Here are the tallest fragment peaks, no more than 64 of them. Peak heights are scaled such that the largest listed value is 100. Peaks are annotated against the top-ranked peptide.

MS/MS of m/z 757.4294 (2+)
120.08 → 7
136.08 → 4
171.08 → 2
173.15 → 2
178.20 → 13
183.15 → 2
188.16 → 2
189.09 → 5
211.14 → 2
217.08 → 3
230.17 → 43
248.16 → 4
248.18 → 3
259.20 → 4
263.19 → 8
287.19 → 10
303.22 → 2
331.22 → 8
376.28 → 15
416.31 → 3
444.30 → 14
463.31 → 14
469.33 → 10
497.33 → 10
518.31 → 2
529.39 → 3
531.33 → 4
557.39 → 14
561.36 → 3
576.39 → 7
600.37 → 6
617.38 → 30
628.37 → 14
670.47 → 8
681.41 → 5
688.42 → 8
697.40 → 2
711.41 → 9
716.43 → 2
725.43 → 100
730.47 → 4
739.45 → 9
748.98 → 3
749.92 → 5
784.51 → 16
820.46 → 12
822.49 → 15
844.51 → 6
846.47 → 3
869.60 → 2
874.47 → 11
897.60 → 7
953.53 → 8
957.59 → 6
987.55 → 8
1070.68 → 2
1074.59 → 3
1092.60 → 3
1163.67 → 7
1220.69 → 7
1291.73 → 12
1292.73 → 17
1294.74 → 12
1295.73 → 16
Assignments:
y1: 376.28
y2: 463.31
y3: 576.39
y4: 739.45
b1: 287.19
b3: 497.33
b4: 628.37
y5-CH4SO: 822.49
y6-CH4SO: 953.53
y8-CH4SO: 1163.67
b5-CH4SO: 711.41
b6-CH4SO: 874.47
b7-CH4SO: 987.55
b8-CH4SO: 1074.59
a1: 259.20
a3: 469.33
a4: 600.37
precursor-CH4SO^2: 725.43
Y immonium: 136.08
whole tag: 230.17
Matches:
1. [TMT6plex]-GPLMM[Oxidation]YISK[TMT6plex] [0.98]
Elemental formula: C63[13C]8H118N12[15N]2O17S2
Calculated monoisotopic mass: 1512.8450 Da
Backbone bonds with an ion: 7 of 8
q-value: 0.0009
Source protein: Elongation factor 2 (Eef2, P58252)
Neutral mass: 1512.844 Da
Order not shown by the fragments: P2-L3

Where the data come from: The sample was sourced from Mus musculus. Conditions of this sample: run type: fraction series; material: liver; genotype: Hlcs floxed; time: 24 h fasted; tmt mix: eGFP-injected control and iCre-injected Hlcs liver knockout; fraction: 24. The protease here was trypsin. Instrument: Orbitrap Fusion Lumos (fragmentation by HCD).